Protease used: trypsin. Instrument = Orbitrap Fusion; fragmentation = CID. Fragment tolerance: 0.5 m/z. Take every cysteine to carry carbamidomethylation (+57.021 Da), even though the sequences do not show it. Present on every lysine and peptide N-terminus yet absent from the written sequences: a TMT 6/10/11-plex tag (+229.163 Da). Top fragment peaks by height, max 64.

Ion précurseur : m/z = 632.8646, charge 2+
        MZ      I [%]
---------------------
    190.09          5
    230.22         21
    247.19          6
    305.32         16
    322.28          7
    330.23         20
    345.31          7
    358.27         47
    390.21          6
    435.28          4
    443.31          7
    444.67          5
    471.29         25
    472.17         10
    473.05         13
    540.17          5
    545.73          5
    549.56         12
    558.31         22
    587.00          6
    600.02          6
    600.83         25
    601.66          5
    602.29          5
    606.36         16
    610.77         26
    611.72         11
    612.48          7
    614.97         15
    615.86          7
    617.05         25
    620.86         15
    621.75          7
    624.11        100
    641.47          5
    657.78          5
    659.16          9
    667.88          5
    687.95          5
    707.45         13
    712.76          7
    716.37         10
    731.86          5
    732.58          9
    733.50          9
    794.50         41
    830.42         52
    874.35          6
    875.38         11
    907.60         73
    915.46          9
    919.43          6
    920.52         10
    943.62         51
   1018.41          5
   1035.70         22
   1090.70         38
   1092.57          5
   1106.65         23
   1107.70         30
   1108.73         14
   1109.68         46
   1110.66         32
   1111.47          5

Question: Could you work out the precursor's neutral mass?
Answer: Result 1263.715 Da; calc: (m/z − 1.00728) × 2.

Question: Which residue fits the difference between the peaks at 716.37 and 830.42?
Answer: Gap of 114.05 observed, consistent with residue mass 114.04 for asparagine (N).

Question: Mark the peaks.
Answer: 624.11 = prec-H2O++, 907.60 = y(8)+, 830.42 = b(6)+, 943.62 = b(7)+, 358.27 = b(1)+, 794.50 = y(7)+, 1090.70 = b(8)+, 471.29 = b(2)+, 558.31 = b(3)+, 330.23 = a(1)+, 606.36 = y(5)+, 707.45 = y(6)+, 716.37 = b(5)+, 472.17 = b(2)+ 13C, 443.31 = a(2)+, 322.28 = y(2)+, 641.47 = b(4)-H2O+, 435.28 = y(3)+

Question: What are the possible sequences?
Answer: QLSTGNIFR
Conf.: confident
Next best: none

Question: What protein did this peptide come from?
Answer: Adenylate kinase (PAPYR_6951, A0ABQ8UE67), residues 34 to 42.

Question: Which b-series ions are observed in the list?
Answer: b1, b2, b3, b5, b6, b7 and b8.